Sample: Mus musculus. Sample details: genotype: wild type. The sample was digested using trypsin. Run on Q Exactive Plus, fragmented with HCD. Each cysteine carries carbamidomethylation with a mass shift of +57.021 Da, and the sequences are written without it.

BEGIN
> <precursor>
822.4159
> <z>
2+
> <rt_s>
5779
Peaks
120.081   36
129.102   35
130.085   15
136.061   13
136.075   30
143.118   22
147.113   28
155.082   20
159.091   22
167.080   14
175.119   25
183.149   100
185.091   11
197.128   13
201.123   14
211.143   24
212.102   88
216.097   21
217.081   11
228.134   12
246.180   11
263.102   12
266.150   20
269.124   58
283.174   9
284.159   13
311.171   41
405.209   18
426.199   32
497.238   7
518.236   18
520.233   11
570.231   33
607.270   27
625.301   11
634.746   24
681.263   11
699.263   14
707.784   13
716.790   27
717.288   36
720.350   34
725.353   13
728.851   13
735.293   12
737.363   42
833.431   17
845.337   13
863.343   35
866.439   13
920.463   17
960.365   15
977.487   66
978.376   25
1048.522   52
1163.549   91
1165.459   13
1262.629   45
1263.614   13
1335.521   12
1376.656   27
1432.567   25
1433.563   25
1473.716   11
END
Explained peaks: 175.119 y1; 405.209 y3; 520.233 y4; 607.270 y5; 720.350 y6; 833.431 y7; 920.463 y8; 977.487 y9; 1048.522 y10; 1163.549 y11; 1262.629 y12; 1376.656 y13; 1473.716 y14; 737.363 y14++; 728.851 y14-NH3++; 143.118 a2; 216.097 int. AGS; 311.171 int. VPN; 426.199 int. PNVD; 497.238 int. PNVDA
Plausible peptides:
#1 AVPNVDAGSIISDTER (prob. 99%)
Formula: C68H114N20O27 | Precursor error: +0.6 ppm | Cleavages seen: 13 of 15 | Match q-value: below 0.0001 | Species: Mus musculus | Precursor neutral mass: 1642.817 Da | Residues the ladder does not order: A1-V2, T14-E15